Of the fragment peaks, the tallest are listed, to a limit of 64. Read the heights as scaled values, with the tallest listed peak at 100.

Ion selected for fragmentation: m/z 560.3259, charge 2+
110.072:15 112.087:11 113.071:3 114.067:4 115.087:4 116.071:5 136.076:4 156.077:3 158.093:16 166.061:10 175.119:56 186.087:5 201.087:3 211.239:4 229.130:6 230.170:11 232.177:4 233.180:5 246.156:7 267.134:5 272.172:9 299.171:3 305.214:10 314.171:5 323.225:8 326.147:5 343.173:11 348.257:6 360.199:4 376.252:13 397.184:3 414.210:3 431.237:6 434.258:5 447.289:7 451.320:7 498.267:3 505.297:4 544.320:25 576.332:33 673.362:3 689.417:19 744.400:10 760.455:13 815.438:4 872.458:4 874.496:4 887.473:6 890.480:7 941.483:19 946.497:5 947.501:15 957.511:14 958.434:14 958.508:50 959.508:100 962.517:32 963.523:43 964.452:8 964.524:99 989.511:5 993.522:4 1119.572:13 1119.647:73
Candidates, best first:
* [TMTpro]-AAELANAR (99%)
Chemical formula: C41[13C]7H83N13[15N]2O15; Error: +0.3 ppm; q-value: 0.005; Protein: Nebulin-related-anchoring protein (NRAP, Q86VF7); Position in protein: 1681-1688; Organism: Homo sapiens; Measured neutral mass: 1118.637 Da; Residues the ladder does not order: none
Fragment ions:
110.072 15 unassigned
112.087 11 immonium R-NH3
113.071 3 unassigned
114.067 4 unassigned
115.087 4 unassigned
116.071 5 unassigned
136.076 4 unassigned
156.077 3 unassigned
158.093 16 y1-NH3
166.061 10 unassigned
175.119 56 y1
186.087 5 unassigned
201.087 3 unassigned
211.239 4 unassigned
229.130 6 y2-NH3
230.170 11 unassigned
232.177 4 unassigned
233.180 5 unassigned
246.156 7 y2
267.134 5 unassigned
272.172 9 unassigned
299.171 3 internal-LAN
305.214 10 whole tag
314.171 5 internal-AEL
323.225 8 unassigned
326.147 5 unassigned
343.173 11 y3-NH3
348.257 6 a1
360.199 4 y3
376.252 13 b1
397.184 3 unassigned
414.210 3 y4-NH3
431.237 6 y4
434.258 5 unassigned
447.289 7 b2
451.320 7 unassigned
498.267 3 unassigned
505.297 4 unassigned
544.320 25 y5
576.332 33 b3
673.362 3 y6
689.417 19 b4
744.400 10 y7
760.455 13 b5
815.438 4 unassigned
872.458 4 unassigned
874.496 4 b6
887.473 6 unassigned
890.480 7 unassigned
941.483 19 unassigned
946.497 5 unassigned
947.501 15 unassigned
957.511 14 unassigned
958.434 14 unassigned
958.508 50 unassigned
959.508 100 unassigned
962.517 32 unassigned
963.523 43 unassigned
964.452 8 unassigned
964.524 99 unassigned
989.511 5 unassigned
993.522 4 unassigned
1119.572 13 unassigned
1119.647 73 precursor

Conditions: The sample comes from Homo sapiens. The digestion used trypsin. Mass spectrometer: Q Exactive HF-X. Note that fragments of known charge are reported as if singly charged.